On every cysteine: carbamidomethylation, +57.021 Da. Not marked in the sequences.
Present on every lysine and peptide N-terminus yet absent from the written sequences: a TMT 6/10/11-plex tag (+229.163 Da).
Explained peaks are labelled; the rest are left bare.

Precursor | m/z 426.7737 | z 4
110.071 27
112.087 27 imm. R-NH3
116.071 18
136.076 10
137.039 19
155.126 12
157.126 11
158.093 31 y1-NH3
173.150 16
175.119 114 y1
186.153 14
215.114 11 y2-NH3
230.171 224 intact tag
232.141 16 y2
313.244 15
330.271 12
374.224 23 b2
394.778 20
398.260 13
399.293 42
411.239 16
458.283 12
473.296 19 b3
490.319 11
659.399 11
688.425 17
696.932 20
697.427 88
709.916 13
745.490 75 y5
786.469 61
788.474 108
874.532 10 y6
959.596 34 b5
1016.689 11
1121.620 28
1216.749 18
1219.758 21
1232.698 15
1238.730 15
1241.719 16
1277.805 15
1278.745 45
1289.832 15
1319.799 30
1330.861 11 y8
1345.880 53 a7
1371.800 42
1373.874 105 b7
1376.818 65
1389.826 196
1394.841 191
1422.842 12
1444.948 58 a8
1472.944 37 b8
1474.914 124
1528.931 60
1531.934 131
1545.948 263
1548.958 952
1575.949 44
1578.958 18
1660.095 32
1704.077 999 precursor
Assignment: GSVKEGKVGR [fairly confident]
Mods: only the fixed ones; Elemental formula: C66[13C]12H137N18[15N]3O20; Error: -0.3 ppm; Share of listed intensity explained: 39%; Bond coverage: 7 of 9; Protein match: Splicing factor 1 (SF1, Q15637); Species: Homo sapiens; Precursor neutral mass: 1703.066 Da

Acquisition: The sample originates from Homo sapiens. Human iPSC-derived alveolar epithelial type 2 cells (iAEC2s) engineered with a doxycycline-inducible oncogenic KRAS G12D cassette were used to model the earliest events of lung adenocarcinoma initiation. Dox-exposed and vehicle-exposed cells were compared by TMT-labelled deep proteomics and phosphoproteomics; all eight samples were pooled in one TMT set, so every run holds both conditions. Sample details: strain: iPSC line with NKX2-1 GFP and SFTPC tdTomato reporters; material: iPSC-derived alveolar epithelial type 2 cells; genotype: doxycycline-inducible KRAS G12D in AAVS1; extract: whole proteome; tmt mix: doxycycline vs vehicle. Digestion was done with trypsin. Instrument for these spectra: Q Exactive HF-X. Charge deconvolution was applied to those fragments whose charge was readable.